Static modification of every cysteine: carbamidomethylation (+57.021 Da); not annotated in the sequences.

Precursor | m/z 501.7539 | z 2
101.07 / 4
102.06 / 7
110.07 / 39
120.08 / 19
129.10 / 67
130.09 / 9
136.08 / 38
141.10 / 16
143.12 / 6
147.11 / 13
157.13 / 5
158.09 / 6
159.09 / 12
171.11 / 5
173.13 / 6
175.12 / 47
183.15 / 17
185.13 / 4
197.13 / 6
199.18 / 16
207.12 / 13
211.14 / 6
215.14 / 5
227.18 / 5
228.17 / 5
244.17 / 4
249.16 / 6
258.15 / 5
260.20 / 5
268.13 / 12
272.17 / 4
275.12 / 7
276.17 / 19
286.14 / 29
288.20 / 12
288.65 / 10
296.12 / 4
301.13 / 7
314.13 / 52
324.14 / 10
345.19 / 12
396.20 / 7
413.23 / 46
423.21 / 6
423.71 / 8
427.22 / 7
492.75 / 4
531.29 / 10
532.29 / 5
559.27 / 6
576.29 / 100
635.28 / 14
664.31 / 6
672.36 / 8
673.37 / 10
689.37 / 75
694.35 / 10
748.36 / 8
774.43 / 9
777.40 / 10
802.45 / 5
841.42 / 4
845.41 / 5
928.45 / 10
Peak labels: y1 +R at 175.12 | y2 +T at 276.17 | y3 +H at 413.23 | y4 +Y at 576.29 | y4 2+ at 288.65 | y5 +L at 689.37 | y5 2+ at 345.19 | y6 +L at 802.45 | b3 +[Formyl]-DGL at 314.13 | b4 +L at 427.22 | y1-NH3 at 158.09 | y3-NH3 at 396.20 | y4-NH3 at 559.27 | b3-H2O at 296.12 | a3 at 286.14 | parent-H2O 2+ at 492.75 | internal-GL-CO at 143.12 | internal-GL at 171.11 | internal-LL-CO at 199.18 | internal-LL at 227.18 | internal-YH at 301.13 | immonium H at 110.07 | immonium Y at 136.08
Top hit: [Formyl]-DGLLYHTR
Conf.: highly likely, 90%
Chemical formula: C44H67N13O14
Calculated mass: 1001.4930 Da
Matched intensity: 58%
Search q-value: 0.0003
Source protein: Cadherin-17 (Cdh17, Q9R100)
Neutral mass: 1001.493 Da

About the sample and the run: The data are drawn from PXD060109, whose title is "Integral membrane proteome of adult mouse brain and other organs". Species: Mus musculus. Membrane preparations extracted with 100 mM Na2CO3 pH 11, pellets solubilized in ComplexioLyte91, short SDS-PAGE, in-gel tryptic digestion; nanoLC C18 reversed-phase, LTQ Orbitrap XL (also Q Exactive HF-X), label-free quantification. Conditions of this sample: genotype: wild type; material: intestine; extract: integral membrane fraction (carbonate-extracted); time: adult. Digestion of the proteins employed trypsin.